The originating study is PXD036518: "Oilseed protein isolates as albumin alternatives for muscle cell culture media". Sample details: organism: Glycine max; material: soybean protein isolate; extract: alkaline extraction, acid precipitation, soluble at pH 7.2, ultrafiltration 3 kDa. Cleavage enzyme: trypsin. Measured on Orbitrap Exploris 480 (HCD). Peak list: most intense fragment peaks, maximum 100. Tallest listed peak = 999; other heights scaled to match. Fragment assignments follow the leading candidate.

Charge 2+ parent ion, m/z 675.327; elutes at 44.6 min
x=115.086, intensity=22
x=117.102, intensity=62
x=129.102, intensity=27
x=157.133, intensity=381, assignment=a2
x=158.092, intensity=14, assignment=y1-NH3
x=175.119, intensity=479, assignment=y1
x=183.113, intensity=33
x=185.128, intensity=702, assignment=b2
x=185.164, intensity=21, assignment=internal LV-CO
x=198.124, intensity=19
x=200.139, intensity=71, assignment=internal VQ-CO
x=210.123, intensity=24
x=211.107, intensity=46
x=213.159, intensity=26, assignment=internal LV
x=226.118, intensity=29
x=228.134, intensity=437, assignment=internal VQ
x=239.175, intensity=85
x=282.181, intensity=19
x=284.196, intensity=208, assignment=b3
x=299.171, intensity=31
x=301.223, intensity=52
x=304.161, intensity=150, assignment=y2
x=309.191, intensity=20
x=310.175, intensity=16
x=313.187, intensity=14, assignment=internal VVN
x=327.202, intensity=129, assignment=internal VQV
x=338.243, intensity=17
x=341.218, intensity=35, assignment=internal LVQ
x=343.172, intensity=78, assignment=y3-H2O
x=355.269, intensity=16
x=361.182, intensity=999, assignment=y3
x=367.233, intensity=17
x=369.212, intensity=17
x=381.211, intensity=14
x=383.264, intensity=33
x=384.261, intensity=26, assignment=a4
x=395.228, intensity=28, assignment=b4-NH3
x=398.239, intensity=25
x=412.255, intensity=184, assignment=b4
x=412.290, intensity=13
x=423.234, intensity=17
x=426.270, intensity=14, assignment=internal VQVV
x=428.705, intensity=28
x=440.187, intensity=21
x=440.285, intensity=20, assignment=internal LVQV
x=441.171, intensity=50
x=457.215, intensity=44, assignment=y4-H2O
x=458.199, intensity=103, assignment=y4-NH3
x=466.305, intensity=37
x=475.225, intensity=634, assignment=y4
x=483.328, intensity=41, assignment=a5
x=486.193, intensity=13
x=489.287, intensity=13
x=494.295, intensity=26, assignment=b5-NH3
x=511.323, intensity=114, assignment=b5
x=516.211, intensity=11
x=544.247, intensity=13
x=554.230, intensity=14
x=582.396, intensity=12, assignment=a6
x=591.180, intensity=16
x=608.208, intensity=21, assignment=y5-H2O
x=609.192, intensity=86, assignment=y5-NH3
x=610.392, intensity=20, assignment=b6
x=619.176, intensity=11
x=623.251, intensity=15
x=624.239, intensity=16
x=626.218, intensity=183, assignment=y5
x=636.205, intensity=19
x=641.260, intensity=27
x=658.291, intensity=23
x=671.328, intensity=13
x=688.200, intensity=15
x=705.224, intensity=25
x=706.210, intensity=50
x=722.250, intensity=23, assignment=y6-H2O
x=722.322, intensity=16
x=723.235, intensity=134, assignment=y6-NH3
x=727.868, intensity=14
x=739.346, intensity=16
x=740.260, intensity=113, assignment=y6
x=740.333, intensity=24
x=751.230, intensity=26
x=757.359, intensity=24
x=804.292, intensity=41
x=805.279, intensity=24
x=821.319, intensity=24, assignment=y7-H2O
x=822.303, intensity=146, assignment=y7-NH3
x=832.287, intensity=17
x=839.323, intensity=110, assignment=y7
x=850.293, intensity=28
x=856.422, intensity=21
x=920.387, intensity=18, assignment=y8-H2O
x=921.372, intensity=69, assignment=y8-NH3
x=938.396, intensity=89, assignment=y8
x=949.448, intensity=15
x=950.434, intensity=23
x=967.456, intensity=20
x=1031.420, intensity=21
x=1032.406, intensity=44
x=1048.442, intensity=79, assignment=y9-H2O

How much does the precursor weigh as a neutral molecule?
Evaluating 2 × (m/z − 1.00728) gives 1348.639 Da.

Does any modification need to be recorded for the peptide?
Yes, the peptide has trioxidation on C8.

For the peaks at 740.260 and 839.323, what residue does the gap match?
Here the gap is 99.063, a match for valine (V) with its residue mass of 99.068.

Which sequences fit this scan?
ALVQVVNC[Trioxidation]NGER
How sure: 90%

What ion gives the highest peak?
The ion y3 accounts for m/z 361.182: the last 3 residues (GER), charge 1+.

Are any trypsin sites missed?
No site was missed.